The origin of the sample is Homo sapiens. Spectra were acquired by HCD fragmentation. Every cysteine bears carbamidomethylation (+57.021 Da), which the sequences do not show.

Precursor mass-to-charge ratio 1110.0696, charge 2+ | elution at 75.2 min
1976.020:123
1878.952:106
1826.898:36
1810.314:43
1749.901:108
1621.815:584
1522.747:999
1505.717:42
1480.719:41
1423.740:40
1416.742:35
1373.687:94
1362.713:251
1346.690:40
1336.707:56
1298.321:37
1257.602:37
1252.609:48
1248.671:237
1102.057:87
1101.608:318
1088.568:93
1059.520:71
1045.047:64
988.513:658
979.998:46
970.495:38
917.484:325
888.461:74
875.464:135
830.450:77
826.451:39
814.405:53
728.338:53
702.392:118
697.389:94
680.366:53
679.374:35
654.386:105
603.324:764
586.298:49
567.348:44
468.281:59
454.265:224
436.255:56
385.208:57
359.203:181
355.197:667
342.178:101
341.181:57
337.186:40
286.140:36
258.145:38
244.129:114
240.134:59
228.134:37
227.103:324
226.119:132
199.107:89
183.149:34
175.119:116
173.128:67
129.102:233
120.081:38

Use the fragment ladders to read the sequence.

The 2+ precursor at m/z 1110.0696 corresponds to a neutral mass of 2218.125 Da.

The y ladder begins at 19.018 (water plus a proton) and is read from the C-terminus:
y1 175.119: +156.101 = R
y3 359.203: +184.084 = a gap consistent with P + S
y5 603.324: +244.121 = a gap consistent with F + P, or L/I + M
y6 702.392: +99.068 = V
y7 830.450: +128.058 = Q
y8 917.484: +87.034 = S
y9 988.513: +71.029 = A
y10 1101.608: +113.095 = L/I
y11 1248.671: +147.063 = F
y12 1362.713: +114.042 = N
y13 1522.747: +160.034 = C(+57.02)
y14 1621.815: +99.068 = V
y15 1749.901: +128.086 = K
y16 1878.952: +129.051 = E
y17 1976.020: +97.068 = P
Last y ion to MH+: 243.11 = a gap consistent with D + K, or G + W

The b series is read from the N-terminus and starts from a proton (1.007):
b2 244.129: +243.122 = a gap consistent with D + K, or R + S
b3 341.181: +97.052 = P
b? 697.389: +356.208 = a stretch of undetermined residues

Partial sequence: <243.122>PEKVCNFLASQV<244.121><184.084>R. L = Leu or Ile.

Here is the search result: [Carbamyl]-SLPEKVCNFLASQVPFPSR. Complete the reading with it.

243.122: [Carbamyl]-SL, 243.122 by calculation
244.121: PF, 244.121 by calculation
184.084: PS, 184.085 by calculation
Its calculated mass is 2218.120 Da, and the precursor gives 2218.125.

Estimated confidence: 99%
Identified fragments:
- imm F, 120.08
- y1, 175.12
- internal-PE-CO, 199.11
- b2-H2O, 226.12
- internal-PE, 227.10
- internal-QV, 228.13
- internal-EK-H2O, 240.13
- b2, 244.13
- internal-EK, 258.15
- internal-PEK-H2O, 337.19
- b3, 341.18
- y3-NH3, 342.18
- internal-PEK, 355.20
- y3, 359.20
- internal-PEKV, 454.27
- internal-LPEK, 468.28
- y5-NH3, 586.30
- y5, 603.32
- b6-H2O, 679.37
- b6-NH3, 680.37
- b6, 697.39
- y6, 702.39
- internal-PEKVCN, 728.34
- y7, 830.45
- y15(2+), 875.46
- y8, 917.48
- y17-NH3(2+), 980.00
- y9, 988.51
- y18(2+), 1045.05
- y10, 1101.61
- y11, 1248.67
- y12, 1362.71
- y13-NH3, 1505.72
- y13, 1522.75
- y14, 1621.82
- y15, 1749.90
- y16, 1878.95
- y17, 1976.02